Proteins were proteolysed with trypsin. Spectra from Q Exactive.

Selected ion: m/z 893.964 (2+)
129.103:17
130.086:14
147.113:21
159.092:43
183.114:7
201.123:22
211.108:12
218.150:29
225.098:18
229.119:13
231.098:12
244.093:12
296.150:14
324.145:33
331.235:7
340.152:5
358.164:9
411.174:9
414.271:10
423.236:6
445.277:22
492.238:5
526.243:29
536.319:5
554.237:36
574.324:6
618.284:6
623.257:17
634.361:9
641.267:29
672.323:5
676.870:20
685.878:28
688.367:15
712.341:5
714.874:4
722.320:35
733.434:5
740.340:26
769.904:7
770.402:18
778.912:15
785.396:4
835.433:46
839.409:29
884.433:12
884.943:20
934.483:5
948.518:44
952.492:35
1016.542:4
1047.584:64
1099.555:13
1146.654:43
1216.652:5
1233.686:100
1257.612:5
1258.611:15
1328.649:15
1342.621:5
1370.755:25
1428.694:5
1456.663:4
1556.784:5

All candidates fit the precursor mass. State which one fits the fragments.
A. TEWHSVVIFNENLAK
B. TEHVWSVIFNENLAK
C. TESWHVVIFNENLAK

TEWHSVVIFNENLAK, labeled A.

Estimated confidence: high, 99%
Interpreted peaks: y(1)-H2O at 129.103, y(1)-NH3 at 130.086, y(1) at 147.113, imm. W at 159.092, y(2)-NH3 at 201.123, y(2) at 218.150, internal HS at 225.098, b(2) at 231.098, internal NE at 244.093, internal WH-CO at 296.150, internal WH at 324.145, y(3) at 331.235, internal HSVV at 423.236, y(4) at 445.277, a(4) at 526.243, b(4) at 554.237, y(5) at 574.324, b(5)-H2O at 623.257, b(5) at 641.267, y(12)-H2O^2 at 676.870, y(12)^2 at 685.878, y(6) at 688.367, a(6) at 712.341, b(6)-H2O at 722.320, b(6) at 740.340, y(13)-H2O^2 at 769.904, y(13)-NH3^2 at 770.402, y(13)^2 at 778.912, b(13)^2 at 785.396, y(7) at 835.433, b(7) at 839.409, parent-H2O^2 at 884.943, b(8)-H2O at 934.483, y(8) at 948.518, b(8) at 952.492, y(9) at 1047.584, b(9) at 1099.555, y(10) at 1146.654, y(11)-NH3 at 1216.652, y(11) at 1233.686, y(12) at 1370.755